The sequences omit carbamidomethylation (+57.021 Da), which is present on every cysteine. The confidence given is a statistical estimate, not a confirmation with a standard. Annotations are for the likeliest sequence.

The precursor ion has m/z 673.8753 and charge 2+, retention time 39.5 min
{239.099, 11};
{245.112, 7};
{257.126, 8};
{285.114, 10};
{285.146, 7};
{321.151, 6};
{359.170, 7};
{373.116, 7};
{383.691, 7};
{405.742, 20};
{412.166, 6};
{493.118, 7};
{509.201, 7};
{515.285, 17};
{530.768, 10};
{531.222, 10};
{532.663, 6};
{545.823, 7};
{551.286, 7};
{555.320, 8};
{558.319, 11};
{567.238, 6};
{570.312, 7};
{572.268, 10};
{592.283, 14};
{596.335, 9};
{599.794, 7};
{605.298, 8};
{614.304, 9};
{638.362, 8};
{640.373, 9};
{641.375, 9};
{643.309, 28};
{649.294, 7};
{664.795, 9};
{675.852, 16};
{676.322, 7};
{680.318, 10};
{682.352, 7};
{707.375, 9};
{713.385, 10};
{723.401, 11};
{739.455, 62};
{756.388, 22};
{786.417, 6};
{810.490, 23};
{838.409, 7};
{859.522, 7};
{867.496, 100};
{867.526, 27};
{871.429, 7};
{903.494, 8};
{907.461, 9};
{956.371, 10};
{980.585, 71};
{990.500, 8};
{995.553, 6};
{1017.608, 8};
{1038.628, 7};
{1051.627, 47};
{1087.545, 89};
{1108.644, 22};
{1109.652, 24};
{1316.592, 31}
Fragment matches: y2 +YG (239.099); y8 (707.375); b6 (640.373); b7 +V (739.455); b8 +A (810.490); b8^2 (405.742); b9 +G (867.496); b10 +I (980.585); b11 +A (1051.627); b12 +G (1108.644); b12-H2O^2 (545.823); b12 13C (1109.652)
Assignment: RLVDGVVAGIAGYG
Confidence in the match: very high, 99%
Runners-up: -
Modified residues: none
Calculated monoisotopic mass: 1345.7354 Da
Intensity explained: 41%
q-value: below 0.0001
Taxon: Caulobacter vibrioides
Measured neutral mass: 1345.736 Da
Termini: one end was not made by the enzyme
Residues the ladder does not order: R1-V6, Y13-G14

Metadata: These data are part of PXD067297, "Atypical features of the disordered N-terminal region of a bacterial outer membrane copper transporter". Taxon: Caulobacter vibrioides NA1000. Enzymatic digestion was performed using trypsin. Data were collected on timsTOF Pro.